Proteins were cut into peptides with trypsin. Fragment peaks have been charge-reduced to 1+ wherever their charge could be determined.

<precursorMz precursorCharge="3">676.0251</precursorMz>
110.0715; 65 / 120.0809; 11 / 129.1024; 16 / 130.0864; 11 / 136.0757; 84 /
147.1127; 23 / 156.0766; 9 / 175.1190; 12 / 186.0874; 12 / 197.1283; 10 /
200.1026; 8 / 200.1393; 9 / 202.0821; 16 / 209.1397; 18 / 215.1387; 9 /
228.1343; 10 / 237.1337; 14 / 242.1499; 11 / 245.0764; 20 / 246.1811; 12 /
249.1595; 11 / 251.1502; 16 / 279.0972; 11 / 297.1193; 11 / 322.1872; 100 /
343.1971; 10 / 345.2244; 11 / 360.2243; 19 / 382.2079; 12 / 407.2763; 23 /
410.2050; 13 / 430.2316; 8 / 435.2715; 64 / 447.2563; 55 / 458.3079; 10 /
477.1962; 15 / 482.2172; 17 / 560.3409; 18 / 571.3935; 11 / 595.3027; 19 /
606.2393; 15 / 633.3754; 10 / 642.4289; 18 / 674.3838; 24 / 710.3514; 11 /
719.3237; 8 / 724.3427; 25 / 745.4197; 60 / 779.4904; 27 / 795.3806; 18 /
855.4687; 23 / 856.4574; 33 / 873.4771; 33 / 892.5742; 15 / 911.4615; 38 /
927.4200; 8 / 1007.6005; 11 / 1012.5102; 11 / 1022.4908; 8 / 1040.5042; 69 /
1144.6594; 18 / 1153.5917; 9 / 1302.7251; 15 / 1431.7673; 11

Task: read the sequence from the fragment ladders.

In neutral form, the 3+ precursor at m/z 676.0251 has a mass of 2025.053 Da.

y ladder, read from the C-terminal end, beginning with water plus a proton (19.018):
y1 147.1127: +128.0949 = K
y2 246.1811: +99.0684 = V
y3 360.2243: +114.0432 = N
y4 447.2563: +87.0320 = S
y5 560.3409: +113.0846 = L/I
y6 674.3838: +114.0429 = N
y7 745.4197: +71.0359 = A
y8 873.4771: +128.0574 = Q
From the final y ion to the full peptide (MH+): 1152.58 = an unassigned stretch

The b ladder begins at 1.007 (a proton) and is read from the N-terminus:
b 322.1872: +321.1799 = an unassigned stretch
b 435.2715: +113.0843 = L/I
b 633.3754: +198.1039 = possibly P + T (order not shown)
b 911.4615: +278.0861 = possibly D + Y, or M + M(+15.99) (order not shown)
b 1040.5042: +129.0427 = E
b 1153.5917: +113.0875 = L/I

Putting the steps together: (321.1799 Da)L(198.1039 Da)(278.0861 Da)ELQANLSNVK. This is not a full sequence. Leu and Ile weigh the same, so both are written L.

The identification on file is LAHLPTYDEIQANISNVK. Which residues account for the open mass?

321.1799 Da is LAH, whose residues add up to 321.180.
198.1039 Da is PT, whose residues add up to 198.100.
278.0861 Da is YD, whose residues add up to 278.090.
Calculated mass 2025.053 Da; observed 2025.053 Da.

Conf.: almost certain, 99%
Fragment matches: 322.1872 is b3 | 136.0757 is Imm-Y | 1040.5042 is b9 | 110.0715 is Imm-H | 435.2715 is b4 | 745.4197 is y7 | 447.2563 is y4 | 911.4615 is b8 | 873.4771 is y8 | 856.4574 is y8-17 | 674.3838 is y6 | 147.1127 is y1 | 855.4687 is y8-18 | 407.2763 is a4 | 245.0764 is int. DE | 360.2243 is y3 | 560.3409 is y5 | 202.0821 is int. SN | 129.1024 is y1-18 | 251.1502 is int. HL | 606.2393 is int. PTYDE | 477.1962 is int. PTYD | 186.0874 is int. AN | 246.1811 is y2 | 279.0972 is int. YD | 1012.5102 is a9 | 130.0864 is y1-17 | 242.1499 is int. IQ | 228.1343 is int. NI | 633.3754 is b6 | 343.1971 is y3-17 | 1153.5917 is b10 | 200.1393 is int. NI-28 | 200.1026 is int. QA | 719.3237 is int. PTYDEI | 1022.4908 is b9-18 | 430.2316 is y4-17